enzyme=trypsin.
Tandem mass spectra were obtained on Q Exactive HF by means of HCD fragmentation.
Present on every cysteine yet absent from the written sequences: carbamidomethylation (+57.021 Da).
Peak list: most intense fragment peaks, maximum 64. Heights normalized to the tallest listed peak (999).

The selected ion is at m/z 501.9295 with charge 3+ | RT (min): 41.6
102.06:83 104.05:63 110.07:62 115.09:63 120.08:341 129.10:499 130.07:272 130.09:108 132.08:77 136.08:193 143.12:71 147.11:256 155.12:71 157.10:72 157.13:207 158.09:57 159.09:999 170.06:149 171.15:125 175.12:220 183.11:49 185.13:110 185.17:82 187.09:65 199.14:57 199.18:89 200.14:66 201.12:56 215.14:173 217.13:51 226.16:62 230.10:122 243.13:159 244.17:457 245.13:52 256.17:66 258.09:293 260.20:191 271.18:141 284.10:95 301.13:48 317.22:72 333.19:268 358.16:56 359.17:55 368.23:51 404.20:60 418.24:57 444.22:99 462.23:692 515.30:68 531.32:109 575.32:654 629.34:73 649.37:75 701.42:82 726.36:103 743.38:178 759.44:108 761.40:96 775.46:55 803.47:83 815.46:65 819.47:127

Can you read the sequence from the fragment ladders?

The neutral mass is 1502.767 Da for the 3+ precursor at m/z 501.9295.

y fragments, read from the C-terminus, starting with one water and one proton (19.018):
y1 175.12: +156.10 = R
y3 333.19: +158.07 = a gap that fits A + S, or G + T (order open)
y4 462.23: +129.04 = E
y5 575.32: +113.09 = L/I
y6 761.40: +186.08 = W
MH+ minus the last y ion: 742.37 = a gap that this step does not resolve

Beginning at a proton (1.007), read the b ions from the N-terminus:
b2 200.14: +199.13 = a gap that fits A + K (order open)
b3 271.18: +71.04 = A
b4 368.23: +97.05 = P
b5 515.30: +147.07 = F
b6 629.34: +114.04 = N
b7 743.38: +114.04 = N

Together the steps give <199.13>APFNNWLE<158.07>R, with each open stretch written as its mass. Any L could be I.

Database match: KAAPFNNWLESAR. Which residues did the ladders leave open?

The gap of 199.13 is KA, calculated 199.132.
The gap of 158.07 is SA, calculated 158.069.
The whole peptide comes to 1502.763 Da, against 1502.767 measured.

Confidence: 99%
Fragment ions: 102.06 is immonium E; 120.08 is immonium F; 158.09 is y1-NH3; 159.09 is immonium W; 175.12 is y1; 183.11 is b2-NH3; 200.14 is b2; 215.14 is internal-LE-CO; 217.13 is internal-PF-CO; 243.13 is internal-LE; 245.13 is internal-PF; 271.18 is b3; 301.13 is internal-NW; 333.19 is y3; 359.17 is internal-PFN; 368.23 is b4; 444.22 is y4-H2O; 462.23 is y4; 515.30 is b5; 575.32 is y5; 629.34 is b6; 726.36 is b7-NH3; 743.38 is b7; 761.40 is y6